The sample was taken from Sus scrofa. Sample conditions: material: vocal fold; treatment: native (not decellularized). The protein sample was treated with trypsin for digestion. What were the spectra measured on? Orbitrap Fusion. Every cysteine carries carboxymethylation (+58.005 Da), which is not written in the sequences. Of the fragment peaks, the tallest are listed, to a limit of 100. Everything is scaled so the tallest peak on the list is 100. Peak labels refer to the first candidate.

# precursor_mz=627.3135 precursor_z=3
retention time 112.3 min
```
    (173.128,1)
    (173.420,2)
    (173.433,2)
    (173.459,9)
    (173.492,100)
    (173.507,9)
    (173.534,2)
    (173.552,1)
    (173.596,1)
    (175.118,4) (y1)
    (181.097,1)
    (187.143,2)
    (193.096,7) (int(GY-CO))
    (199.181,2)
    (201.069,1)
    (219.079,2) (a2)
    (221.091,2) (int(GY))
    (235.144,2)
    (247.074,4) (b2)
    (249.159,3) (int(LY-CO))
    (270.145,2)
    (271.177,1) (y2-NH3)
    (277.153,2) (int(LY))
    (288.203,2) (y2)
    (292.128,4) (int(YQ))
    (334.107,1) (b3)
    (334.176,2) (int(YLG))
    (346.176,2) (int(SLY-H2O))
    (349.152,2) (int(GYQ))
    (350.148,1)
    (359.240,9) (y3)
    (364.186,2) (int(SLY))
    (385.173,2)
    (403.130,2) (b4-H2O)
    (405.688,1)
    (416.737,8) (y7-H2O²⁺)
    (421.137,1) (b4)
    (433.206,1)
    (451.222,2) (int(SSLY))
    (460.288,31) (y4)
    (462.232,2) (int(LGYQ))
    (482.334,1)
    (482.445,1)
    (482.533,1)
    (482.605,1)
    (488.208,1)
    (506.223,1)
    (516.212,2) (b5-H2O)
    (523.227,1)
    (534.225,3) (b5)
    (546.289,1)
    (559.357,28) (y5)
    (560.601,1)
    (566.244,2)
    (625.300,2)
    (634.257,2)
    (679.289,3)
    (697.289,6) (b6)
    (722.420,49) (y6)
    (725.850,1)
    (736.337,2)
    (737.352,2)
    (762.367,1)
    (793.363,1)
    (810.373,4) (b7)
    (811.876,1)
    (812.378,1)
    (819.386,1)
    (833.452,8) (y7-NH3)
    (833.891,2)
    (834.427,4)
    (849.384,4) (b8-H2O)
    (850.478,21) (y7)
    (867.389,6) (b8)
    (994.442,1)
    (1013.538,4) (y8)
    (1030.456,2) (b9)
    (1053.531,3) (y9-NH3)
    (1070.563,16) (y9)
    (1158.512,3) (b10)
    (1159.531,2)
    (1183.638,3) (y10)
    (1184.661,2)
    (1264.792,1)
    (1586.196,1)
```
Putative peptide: MDSSLYLGYQYVTALR 0.99
Formula: C85H130N20O26S
Explained intensity: 58%
Bonds covered: 14 of 15
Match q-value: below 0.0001